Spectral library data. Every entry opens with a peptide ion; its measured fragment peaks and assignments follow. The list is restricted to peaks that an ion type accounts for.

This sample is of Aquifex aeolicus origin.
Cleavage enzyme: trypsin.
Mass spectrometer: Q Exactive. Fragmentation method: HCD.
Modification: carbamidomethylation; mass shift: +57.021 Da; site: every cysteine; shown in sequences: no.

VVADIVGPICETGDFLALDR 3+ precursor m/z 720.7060
155.0810 | 15 GP internal
171.1488 | 62 a2
175.1187 | 46 y1
185.1646 | 99 IV-CO internal
199.1436 | 52 b2
213.1591 | 38 IV internal
229.1177 | 16 DI internal
270.1799 | 11 b3
286.1389 | 15 VAD internal
290.0791 | 15 CE internal
290.1460 | 24 y2
300.1536 | 27 ADI internal
328.1859 | 29 DIV internal
385.2063 | 47 b4
391.1267 | 11 CET internal
399.2234 | 36 VADI internal
403.2248 | 24 y3
470.2974 | 19 a5
474.2655 | 62 y4
498.2901 | 50 b5
587.3500 | 50 y5
597.3593 | 24 b6
654.3833 | 22 b7
734.4186 | 40 y6
753.8665 | 16 y13²⁺
849.4458 | 30 y7
906.4678 | 100 y8
1007.5125 | 91 y9
1118.5468 | 12 y10-H2O
1136.5494 | 49 y10
1278.5786 | 14 y11-H2O
1296.5909 | 43 y11
Confidence: firm, 99%

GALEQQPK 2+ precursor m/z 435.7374
215.1391 | 23 LE-CO internal
226.1554 | 6 y2-H2O
240.0968 | 9 EQ-H2O internal
242.1502 | 12 b3
243.1341 | 23 LE internal
244.1404 | 3 LE internal iso1
244.1655 | 54 y2
257.1243 | 11 QQ internal
258.1091 | 8 EQ internal
343.2003 | 4 a4
354.2143 | 8 y3-H2O
355.1971 | 15 y3-NH3
368.1573 | 8 EQQ-H2O internal
371.1948 | 9 b4
371.7089 | 13 y6²⁺
386.1672 | 6 EQQ internal
426.7339 | 2 precursor-H2O²⁺
481.2423 | 3 b5-H2O
482.2764 | 12 y4-H2O
483.2576 | 20 y4-NH3
499.2542 | 6 b5
500.2842 | 51 y4
611.3137 | 26 y5-H2O
629.3262 | 100 y5
725.3911 | 3 y6-NH3
742.4097 | 50 y6
813.4525 | 4 y7
Confidence: firm, 99%

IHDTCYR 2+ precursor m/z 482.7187
175.1190 | 16 y1
223.1553 | 9 a2
251.1504 | 35 b2
253.0946 | 11 HD internal
426.1761 | 75 y6²⁺
599.2631 | 29 y4
714.2861 | 100 y5
Confidence: firm, 99%

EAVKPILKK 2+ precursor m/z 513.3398
173.0928 | 25 a2
183.0769 | 10 b2-H2O
183.1499 | 5 PI-CO internal
201.0874 | 36 b2
211.1442 | 11 PI internal
228.1709 | 17 VK internal
242.1864 | 17 LK internal
254.1501 | 6 b5-H2O²⁺
257.1986 | 6 y2-H2O
275.2073 | 20 y2
300.1564 | 9 b3
324.2285 | 25 PIL internal
339.2381 | 4 KPI internal
388.2914 | 9 y3
413.2992 | 7 y7²⁺
440.2827 | 6 b8²⁺
448.8196 | 15 y8²⁺
452.3222 | 39 KPIL internal
504.3351 | 100 precursor-H2O²⁺
598.4291 | 87 y5
620.3793 | 12 b6-H2O
638.3883 | 7 b6
726.5231 | 28 y6
733.4568 | 20 b7-H2O
751.4794 | 14 b7
825.5938 | 18 y7
861.5569 | 9 b8-H2O
879.5688 | 15 b8
Confidence: firm, 99%